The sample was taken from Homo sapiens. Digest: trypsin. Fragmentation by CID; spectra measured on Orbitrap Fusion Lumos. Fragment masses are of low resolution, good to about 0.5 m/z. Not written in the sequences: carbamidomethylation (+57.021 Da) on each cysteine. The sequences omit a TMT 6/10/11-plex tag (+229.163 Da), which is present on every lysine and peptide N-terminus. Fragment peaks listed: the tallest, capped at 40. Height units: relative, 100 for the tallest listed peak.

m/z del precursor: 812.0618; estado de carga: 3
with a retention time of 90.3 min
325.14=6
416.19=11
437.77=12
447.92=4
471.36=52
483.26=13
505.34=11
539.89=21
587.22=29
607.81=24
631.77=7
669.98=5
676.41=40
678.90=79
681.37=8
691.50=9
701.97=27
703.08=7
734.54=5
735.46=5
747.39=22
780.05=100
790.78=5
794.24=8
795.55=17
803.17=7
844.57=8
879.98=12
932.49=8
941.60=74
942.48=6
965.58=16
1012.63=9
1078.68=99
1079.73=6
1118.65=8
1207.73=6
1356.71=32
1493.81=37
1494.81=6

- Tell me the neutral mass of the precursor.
  By the relation M = (m/z − 1.00728) × 3, M is 2433.164 Da.

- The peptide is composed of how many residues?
  21 amino acid residues.

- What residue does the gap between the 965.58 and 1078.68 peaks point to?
  The step is 113.10; leucine or isoleucine (L/I) has residue mass 113.08 and matches it.

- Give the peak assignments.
  * 676.41 = y6
* 941.60 = y9 +PPA
* 471.36 = y9^2
* 1012.63 = y10 +A
* 587.22 = y11^2 +C
* 1356.71 = y13 +PS
* 678.90 = y13^2
* 734.54 = b5
* 447.92 = b6^2 +C
* 965.58 = b7 +A
* 483.26 = b7^2
* 1078.68 = b8 +L
* 539.89 = b8^2
* 631.77 = b10^2 +PS
* 1493.81 = b12 +CA
* 879.98 = b15^2 +PPA
* 669.98 = y13-H2O^2
* 747.39 = y7 or b12^2
* 942.48 = y9 M+1
* 1079.73 = b8 M+1
* 1494.81 = b12 M+1

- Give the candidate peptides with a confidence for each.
  AFQSACALPSCAPPAPSSTER (0.99)

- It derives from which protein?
  TBC1 domain family member 14 (TBC1D14, Q9P2M4), residues 100 to 120.

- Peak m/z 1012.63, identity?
  At m/z 1012.63 the ion is y10, which denotes the last 10 residues (APPAPSSTER), charge 1+.

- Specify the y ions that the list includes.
  y6, y9, y10, y11 and y13.

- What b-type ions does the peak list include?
  b5, b6, b7, b8, b10, b12 and b15.